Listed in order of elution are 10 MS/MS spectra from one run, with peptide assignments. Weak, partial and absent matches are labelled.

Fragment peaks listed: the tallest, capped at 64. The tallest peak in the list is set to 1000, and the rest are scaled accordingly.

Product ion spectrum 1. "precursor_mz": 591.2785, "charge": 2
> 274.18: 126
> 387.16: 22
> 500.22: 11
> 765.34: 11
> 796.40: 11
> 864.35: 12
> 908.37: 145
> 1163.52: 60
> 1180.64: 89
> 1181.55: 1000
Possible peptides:
  RDDGTTFDVR (55%)
Measured neutral mass: 1180.542 Da
Peaks accounted for: 1181.55 -> precursor, 908.37 -> b8, 274.18 -> y2, 387.16 -> b3

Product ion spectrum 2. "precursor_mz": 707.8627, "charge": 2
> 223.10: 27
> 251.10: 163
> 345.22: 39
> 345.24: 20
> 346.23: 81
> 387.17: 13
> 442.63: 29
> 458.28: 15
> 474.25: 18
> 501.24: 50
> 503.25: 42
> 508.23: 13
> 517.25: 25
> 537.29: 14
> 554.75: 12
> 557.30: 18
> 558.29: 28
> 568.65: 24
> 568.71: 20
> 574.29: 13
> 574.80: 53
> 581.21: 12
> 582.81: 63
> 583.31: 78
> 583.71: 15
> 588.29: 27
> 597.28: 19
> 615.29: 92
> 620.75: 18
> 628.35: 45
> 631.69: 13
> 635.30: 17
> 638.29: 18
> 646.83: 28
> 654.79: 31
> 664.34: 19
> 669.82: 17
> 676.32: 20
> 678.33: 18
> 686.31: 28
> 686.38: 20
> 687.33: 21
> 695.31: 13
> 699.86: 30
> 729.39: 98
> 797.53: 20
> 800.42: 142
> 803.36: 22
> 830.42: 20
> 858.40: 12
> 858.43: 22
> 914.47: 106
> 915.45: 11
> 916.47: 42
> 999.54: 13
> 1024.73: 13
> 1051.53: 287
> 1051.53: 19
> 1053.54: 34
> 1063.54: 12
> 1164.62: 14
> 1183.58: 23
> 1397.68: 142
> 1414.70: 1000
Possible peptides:
  SYIHNATAPDLGR (90%)
Mods: none
Theoretical neutral mass: 1413.7001 Da
Explained intensity: 68%
Organism: Caulobacter vibrioides
Measured neutral mass: 1413.711 Da
Residues whose order the peaks leave open: P9-D10, G12-R13
Peaks accounted for: 1414.70 -> precursor, 1051.53 -> y10, 251.10 -> b2, 800.42 -> y8, 914.47 -> y9, 729.39 -> y7, 615.29 -> b5, 583.31 -> y11^2 M+1, 582.81 -> y11^2, 501.24 -> b4, 628.35 -> y6, 345.22 -> y3, 517.25 -> y10-18^2, 1183.58 -> b11, 830.42 -> a8, 597.28 -> b5-18, 664.34 -> y12^2, 557.30 -> y5, 1164.62 -> y11, 574.29 -> y11-17^2, 858.40 -> b8

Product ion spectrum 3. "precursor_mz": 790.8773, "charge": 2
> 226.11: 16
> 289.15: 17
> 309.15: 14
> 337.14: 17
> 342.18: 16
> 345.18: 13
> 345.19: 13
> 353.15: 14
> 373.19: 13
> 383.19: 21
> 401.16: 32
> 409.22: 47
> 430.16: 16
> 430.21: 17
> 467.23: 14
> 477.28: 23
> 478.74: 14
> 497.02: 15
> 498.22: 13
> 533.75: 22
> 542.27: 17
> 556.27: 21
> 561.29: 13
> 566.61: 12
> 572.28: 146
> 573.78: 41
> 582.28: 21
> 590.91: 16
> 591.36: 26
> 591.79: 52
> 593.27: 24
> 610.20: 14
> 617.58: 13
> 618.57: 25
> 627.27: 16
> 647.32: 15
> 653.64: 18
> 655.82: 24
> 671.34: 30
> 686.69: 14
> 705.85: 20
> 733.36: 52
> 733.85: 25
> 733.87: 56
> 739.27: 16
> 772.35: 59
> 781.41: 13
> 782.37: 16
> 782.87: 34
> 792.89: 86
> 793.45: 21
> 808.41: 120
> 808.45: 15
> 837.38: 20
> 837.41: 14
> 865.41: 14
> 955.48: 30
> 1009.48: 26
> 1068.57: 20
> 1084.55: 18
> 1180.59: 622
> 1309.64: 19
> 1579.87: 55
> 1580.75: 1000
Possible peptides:
  DGVEPQFHVYAYR (99%)
Mods: none
Theoretical neutral mass: 1579.7419 Da
Explained intensity: 68%
Organism: Caulobacter vibrioides
Measured neutral mass: 1579.740 Da
Residues whose order the peaks leave open: G2-V3, A11-R13
Peaks accounted for: 1580.75 -> precursor, 1180.59 -> y9, 572.28 -> y4, 808.41 -> y6, 733.36 -> y12^2, 409.22 -> y3, 401.16 -> b4, 671.34 -> y5, 955.48 -> y7, 1009.48 -> b9, 533.75 -> y8-17^2, 383.19 -> int. GVEP, 582.28 -> y9-17^2, 1309.64 -> y10, 542.27 -> y8^2, 782.37 -> precursor-17^2, 498.22 -> b5, 373.19 -> int. PQF

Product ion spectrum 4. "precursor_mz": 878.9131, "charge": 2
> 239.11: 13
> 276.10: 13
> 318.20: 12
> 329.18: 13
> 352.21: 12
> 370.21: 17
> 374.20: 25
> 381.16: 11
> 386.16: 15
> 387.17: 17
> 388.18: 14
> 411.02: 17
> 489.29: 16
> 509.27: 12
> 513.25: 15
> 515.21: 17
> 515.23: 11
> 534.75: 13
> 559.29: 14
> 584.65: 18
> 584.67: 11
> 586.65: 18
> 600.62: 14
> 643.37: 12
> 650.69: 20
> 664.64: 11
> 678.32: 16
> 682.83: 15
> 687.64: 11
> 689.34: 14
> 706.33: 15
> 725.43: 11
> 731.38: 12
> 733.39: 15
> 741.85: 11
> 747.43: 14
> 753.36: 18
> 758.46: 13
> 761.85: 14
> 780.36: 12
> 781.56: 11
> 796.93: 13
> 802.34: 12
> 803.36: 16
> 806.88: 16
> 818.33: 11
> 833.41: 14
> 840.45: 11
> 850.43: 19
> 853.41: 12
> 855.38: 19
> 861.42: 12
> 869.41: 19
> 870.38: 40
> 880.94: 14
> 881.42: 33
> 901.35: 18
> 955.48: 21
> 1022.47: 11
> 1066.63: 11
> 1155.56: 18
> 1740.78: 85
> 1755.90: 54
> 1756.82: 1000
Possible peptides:
  GRVEAVLDDMGVEHTE (55%)
Measured neutral mass: 1755.812 Da
Peaks accounted for: 1756.82 -> precursor, 870.38 -> precursor-17^2, 955.48 -> b9, 515.21 -> y4, 386.16 -> y3, 534.75 -> b10-18^2, 802.34 -> y7, 840.45 -> b8, 725.43 -> b7

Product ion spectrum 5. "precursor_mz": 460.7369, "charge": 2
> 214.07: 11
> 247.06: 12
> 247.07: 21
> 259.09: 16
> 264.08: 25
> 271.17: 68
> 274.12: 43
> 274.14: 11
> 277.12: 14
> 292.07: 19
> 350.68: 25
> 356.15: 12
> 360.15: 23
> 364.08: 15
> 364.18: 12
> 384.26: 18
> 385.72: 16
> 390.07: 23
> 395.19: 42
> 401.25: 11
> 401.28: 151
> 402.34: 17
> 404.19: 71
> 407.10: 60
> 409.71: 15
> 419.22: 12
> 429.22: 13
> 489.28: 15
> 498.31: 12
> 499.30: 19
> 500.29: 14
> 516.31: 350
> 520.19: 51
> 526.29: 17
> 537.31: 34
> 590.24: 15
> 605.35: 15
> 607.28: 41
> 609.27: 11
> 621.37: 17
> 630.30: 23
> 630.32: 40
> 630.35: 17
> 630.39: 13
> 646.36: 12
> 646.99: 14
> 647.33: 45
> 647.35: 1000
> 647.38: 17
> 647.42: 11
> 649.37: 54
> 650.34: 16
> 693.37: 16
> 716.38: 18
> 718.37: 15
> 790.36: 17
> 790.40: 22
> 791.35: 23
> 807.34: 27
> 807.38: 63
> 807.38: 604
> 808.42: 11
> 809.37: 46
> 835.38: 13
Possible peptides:
  LC[Carbamidomethyl]MDIIR (95%)
Mods: carbamidomethylation on C2
Theoretical neutral mass: 919.4619 Da
Explained intensity: 72%
Organism: Caulobacter vibrioides
Measured neutral mass: 919.459 Da
Residues whose order the peaks leave open: I5-R7
Peaks accounted for: 647.35 -> y5, 807.38 -> y6, 516.31 -> y4, 401.28 -> y3, 404.19 -> y6^2, 271.17 -> y2-17, 407.10 -> int. C[Carbamidomethyl]MD, 520.19 -> b4, 274.12 -> b2, 395.19 -> y6-18^2, 630.32 -> y5-17, 247.07 -> int. MD, 384.26 -> y3-17, 790.36 -> y6-17

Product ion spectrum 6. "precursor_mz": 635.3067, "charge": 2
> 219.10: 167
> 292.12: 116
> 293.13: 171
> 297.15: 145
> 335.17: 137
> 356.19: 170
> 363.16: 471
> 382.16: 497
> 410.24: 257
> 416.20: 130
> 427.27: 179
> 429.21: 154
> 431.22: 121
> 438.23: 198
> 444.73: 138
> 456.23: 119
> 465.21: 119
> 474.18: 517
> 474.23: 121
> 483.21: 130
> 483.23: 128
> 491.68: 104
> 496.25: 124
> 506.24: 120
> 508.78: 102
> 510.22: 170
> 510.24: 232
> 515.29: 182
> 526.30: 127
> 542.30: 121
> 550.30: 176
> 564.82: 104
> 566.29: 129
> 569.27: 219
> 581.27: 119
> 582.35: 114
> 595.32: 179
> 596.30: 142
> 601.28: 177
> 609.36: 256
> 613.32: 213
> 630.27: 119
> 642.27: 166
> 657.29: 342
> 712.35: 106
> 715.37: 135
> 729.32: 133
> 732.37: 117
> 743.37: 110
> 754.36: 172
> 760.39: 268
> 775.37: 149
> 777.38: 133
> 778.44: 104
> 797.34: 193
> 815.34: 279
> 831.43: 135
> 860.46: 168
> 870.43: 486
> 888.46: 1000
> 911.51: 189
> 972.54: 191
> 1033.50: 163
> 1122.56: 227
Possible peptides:
  IANGVSAFAGYAE (99%)
Mods: none
Theoretical neutral mass: 1268.6037 Da
Explained intensity: 46%
Organism: Caulobacter vibrioides
Measured neutral mass: 1268.599 Da
Residues whose order the peaks leave open: I1-G4
Peaks accounted for: 888.46 -> b10, 382.16 -> y3, 870.43 -> b10-18, 363.16 -> int. AGYA, 657.29 -> y6, 815.34 -> y8, 760.39 -> b8, 1122.56 -> b12, 613.32 -> b7, 438.23 -> b5-17, 797.34 -> y8-18, 595.32 -> b7-18, 356.19 -> b4, 510.22 -> y5, 860.46 -> a10, 219.10 -> y2, 1033.50 -> b11-18, 596.30 -> b7-17, 831.43 -> b9, 542.30 -> b6, 743.37 -> b8-17

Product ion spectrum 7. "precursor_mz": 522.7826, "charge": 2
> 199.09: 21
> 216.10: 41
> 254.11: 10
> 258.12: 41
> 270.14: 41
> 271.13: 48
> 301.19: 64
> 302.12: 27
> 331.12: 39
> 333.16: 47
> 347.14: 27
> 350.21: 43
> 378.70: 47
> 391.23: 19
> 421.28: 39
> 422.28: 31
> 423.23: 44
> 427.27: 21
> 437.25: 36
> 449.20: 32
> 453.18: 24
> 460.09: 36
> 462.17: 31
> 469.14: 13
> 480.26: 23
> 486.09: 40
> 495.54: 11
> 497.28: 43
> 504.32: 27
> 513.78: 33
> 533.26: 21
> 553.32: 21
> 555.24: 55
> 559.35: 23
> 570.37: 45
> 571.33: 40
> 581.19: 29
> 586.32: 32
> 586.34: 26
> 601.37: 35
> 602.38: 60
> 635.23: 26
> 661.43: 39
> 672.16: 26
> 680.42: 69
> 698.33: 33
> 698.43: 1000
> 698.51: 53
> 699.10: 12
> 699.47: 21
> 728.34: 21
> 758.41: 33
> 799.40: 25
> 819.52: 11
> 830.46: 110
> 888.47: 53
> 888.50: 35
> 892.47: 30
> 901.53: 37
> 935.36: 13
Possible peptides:
  GSAMPPLLMK (45%)
Measured neutral mass: 1043.551 Da
Peaks accounted for: 698.43 -> y6, 301.19 -> y5^2, 421.28 -> int. PPLL, 601.37 -> y5, 513.78 -> precursor-18^2, 504.32 -> y4, 347.14 -> b4, 391.23 -> y3

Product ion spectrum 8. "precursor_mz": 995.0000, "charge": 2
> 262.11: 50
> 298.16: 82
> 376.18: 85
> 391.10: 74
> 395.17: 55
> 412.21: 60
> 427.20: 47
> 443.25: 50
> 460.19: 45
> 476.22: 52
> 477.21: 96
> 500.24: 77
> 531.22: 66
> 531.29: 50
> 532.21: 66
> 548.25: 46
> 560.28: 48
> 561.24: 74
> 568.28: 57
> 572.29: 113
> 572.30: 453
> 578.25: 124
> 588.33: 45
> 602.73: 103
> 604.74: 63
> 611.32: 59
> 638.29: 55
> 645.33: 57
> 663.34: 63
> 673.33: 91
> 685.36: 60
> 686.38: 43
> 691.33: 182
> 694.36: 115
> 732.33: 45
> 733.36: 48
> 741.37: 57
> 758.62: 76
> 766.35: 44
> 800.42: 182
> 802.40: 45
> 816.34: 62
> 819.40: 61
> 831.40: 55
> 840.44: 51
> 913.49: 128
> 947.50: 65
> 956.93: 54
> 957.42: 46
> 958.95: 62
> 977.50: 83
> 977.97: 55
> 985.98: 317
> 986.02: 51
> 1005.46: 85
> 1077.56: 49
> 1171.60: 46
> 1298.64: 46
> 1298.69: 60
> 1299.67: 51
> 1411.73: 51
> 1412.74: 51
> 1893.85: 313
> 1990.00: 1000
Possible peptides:
  AGSFNTLGADAAIN[Deamidated]LPVNDK (85%)
Mods: deamidation on N14
Theoretical neutral mass: 1987.9851 Da
Explained intensity: 34%
Organism: Caulobacter vibrioides
Measured neutral mass: 1987.985 Da
Residues whose order the peaks leave open: A1-N5, G8-A9, D10-A11, N14-L15, P16-V17, N18-K20
Peaks accounted for: 572.30 -> y5, 985.98 -> precursor-18^2, 691.33 -> b7, 800.42 -> y7, 913.49 -> y8, 578.25 -> b6, 477.21 -> b5, 673.33 -> b7-18, 376.18 -> y3, 1005.46 -> b11, 663.34 -> a7, 819.40 -> b9, 1411.73 -> y14, 1412.74 -> y14 M+1, 1171.60 -> b13-18, 1298.64 -> y13, 460.19 -> b5-17

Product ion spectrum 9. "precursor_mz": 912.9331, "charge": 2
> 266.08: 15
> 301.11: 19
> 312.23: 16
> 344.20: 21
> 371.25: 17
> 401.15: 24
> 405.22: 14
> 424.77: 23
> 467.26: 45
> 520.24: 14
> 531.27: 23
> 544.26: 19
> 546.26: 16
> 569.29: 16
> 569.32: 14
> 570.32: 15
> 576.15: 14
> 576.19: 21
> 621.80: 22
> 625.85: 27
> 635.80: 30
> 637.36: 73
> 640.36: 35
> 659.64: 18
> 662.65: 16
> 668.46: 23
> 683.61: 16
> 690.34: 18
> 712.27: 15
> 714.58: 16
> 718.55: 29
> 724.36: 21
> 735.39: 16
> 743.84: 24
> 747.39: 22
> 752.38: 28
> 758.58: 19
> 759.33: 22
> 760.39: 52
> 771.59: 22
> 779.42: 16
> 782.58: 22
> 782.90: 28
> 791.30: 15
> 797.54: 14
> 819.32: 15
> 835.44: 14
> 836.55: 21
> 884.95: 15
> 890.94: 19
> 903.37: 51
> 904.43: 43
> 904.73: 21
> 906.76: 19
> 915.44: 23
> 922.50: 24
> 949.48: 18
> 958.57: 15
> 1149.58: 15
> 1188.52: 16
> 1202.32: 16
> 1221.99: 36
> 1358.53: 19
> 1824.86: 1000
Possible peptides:
  APLGQVADAVIVDMHC[Carbamidomethyl]E (60%)
Measured neutral mass: 1823.852 Da
Peaks accounted for: 1824.86 -> precursor, 637.36 -> b7, 903.37 -> y7, 467.26 -> b5, 904.43 -> precursor-17^2, 752.38 -> b8, 922.50 -> b10, 743.84 -> y13^2, 576.19 -> y4, 1188.52 -> y10

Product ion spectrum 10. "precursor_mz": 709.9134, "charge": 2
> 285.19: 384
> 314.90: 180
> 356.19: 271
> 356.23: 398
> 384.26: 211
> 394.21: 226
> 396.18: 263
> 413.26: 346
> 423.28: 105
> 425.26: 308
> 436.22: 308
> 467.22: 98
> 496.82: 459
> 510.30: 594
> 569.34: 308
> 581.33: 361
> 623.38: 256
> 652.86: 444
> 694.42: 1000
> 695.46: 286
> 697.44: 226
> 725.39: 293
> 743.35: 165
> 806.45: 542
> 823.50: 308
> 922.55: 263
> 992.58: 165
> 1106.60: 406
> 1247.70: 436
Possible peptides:
  GAALNAVQIAQLLH (70%)
Measured neutral mass: 1417.812 Da
Peaks accounted for: 694.42 -> y6, 510.30 -> y4, 1106.60 -> y10, 581.33 -> y5, 725.39 -> b8, 992.58 -> y9

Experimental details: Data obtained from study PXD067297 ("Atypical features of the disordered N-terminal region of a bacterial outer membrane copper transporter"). Organism: Caulobacter vibrioides NA1000. Sample conditions: strain: NA1000; medium: PYE. Cleavage enzyme: trypsin. Acquisition was done on timsTOF Pro.